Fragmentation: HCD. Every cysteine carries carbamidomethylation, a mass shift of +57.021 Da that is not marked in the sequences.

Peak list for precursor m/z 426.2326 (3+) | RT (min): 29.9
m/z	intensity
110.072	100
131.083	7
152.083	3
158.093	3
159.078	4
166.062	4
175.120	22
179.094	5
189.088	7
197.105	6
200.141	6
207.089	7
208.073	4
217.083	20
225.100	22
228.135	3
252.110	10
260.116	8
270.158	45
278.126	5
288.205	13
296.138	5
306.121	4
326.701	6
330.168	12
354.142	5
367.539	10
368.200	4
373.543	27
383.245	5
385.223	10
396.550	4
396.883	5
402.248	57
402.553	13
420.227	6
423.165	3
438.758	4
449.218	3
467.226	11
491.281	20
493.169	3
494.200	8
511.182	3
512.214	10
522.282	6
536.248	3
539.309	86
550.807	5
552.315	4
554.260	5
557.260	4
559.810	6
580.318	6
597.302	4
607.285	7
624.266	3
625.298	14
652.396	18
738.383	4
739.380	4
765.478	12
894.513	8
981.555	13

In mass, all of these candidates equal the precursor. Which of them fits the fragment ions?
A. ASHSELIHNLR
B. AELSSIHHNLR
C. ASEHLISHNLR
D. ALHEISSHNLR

The answer is ASHSELIHNLR, option A. A count of matched b and y ions gives 18 for A, 6 for B, 8 for C and 6 for D.

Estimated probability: 99%
Matched peaks: 110.072 is H immonium, 131.083 is a2+, 158.093 is y1-NH3+, 159.078 is b2+, 175.120 is y1+, 189.088 is int(SE-CO), 197.105 is int(SH-CO), 200.141 is int(NL-CO), 207.089 is int(SH-H2O), 217.083 is int(SE), 225.100 is int(SH), 228.135 is int(NL), 252.110 is int(HN), 270.158 is y4++, 278.126 is b3-H2O+, 288.205 is y2+, 296.138 is b3+, 326.701 is y5++, 330.168 is int(SEL), 354.142 is int(HSE), 373.543 is y9+++, 383.245 is y6++, 385.223 is y3-NH3+, 402.248 is y3+, 402.553 is y10+++, 420.227 is prec-H2O+++, 438.758 is y7-H2O++, 467.226 is int(HSEL), 491.281 is y8++, 494.200 is b5-H2O+, 512.214 is b5+, 522.282 is y4-NH3+, 539.309 is y4+, 550.807 is y9-H2O++, 559.810 is y9++, 597.302 is a6+, 607.285 is b6-H2O+, 625.298 is b6+, 652.396 is y5+, 738.383 is b7+, 765.478 is y6+, 894.513 is y7+, 981.555 is y8+